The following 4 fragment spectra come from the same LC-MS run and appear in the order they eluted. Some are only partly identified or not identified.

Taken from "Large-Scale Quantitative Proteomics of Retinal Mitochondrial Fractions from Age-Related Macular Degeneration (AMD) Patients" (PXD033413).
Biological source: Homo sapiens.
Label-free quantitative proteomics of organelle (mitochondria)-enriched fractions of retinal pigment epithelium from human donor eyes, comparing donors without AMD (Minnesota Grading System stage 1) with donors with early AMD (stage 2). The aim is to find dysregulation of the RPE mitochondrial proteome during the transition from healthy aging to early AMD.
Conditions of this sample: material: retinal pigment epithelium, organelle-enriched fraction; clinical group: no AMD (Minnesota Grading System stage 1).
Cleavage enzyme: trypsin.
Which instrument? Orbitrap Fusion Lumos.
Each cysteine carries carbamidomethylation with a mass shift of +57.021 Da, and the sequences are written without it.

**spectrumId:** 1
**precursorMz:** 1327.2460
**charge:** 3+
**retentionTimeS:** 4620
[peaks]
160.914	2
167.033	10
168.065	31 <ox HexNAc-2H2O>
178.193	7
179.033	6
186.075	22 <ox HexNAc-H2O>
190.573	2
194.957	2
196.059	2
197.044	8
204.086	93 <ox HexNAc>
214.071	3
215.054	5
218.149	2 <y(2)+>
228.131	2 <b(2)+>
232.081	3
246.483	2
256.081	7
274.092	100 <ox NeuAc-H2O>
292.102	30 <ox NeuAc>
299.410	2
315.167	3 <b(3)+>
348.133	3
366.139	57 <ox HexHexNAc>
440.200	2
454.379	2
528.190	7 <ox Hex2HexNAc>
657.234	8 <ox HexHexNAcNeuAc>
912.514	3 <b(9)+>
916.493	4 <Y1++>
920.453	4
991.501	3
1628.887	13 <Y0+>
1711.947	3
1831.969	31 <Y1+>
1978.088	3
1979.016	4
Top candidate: VQSLQTLAANNSALAK with an N-glycan of about 2351 Da, composition not settled (90%)

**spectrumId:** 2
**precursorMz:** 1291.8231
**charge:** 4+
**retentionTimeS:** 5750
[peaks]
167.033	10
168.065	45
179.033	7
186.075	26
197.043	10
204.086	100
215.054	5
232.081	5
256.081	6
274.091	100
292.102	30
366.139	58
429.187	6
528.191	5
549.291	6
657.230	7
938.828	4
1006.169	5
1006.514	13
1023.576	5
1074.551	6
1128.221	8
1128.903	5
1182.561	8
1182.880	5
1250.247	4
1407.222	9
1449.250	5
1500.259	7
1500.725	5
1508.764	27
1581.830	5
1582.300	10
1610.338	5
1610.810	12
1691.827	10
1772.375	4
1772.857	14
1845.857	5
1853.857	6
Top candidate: unidentified

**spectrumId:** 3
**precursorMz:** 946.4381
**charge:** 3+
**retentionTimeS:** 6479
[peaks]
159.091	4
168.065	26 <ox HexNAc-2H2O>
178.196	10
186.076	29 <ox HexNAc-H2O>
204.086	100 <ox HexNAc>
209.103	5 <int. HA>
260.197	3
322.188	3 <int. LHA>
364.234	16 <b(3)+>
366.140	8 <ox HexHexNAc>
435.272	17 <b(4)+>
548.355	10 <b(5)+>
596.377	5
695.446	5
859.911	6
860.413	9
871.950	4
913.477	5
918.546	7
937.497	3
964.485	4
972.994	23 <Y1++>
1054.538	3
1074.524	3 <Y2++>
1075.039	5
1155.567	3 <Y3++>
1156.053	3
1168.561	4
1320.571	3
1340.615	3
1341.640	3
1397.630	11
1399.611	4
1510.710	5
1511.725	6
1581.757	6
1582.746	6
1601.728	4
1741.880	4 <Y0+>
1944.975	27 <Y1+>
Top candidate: LLHALGGDDFLGMLN[Glycan:HexNAc3Hex3]R (90%)

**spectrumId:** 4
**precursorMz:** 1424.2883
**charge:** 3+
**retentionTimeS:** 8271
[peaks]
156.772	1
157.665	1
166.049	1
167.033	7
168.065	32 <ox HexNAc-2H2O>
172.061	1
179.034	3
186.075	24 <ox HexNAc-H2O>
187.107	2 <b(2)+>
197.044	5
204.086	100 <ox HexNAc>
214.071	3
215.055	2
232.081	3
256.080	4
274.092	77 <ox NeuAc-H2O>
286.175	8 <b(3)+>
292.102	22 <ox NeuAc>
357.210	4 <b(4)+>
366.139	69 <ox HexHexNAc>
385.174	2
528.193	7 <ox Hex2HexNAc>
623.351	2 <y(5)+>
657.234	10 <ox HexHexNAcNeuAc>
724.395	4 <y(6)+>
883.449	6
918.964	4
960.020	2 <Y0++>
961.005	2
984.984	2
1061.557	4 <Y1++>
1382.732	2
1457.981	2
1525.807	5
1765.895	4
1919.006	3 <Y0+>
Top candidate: SVVAPATDGGLNLTSTFLR carrying about 2352 Da of N-glycan of unsettled composition (90%)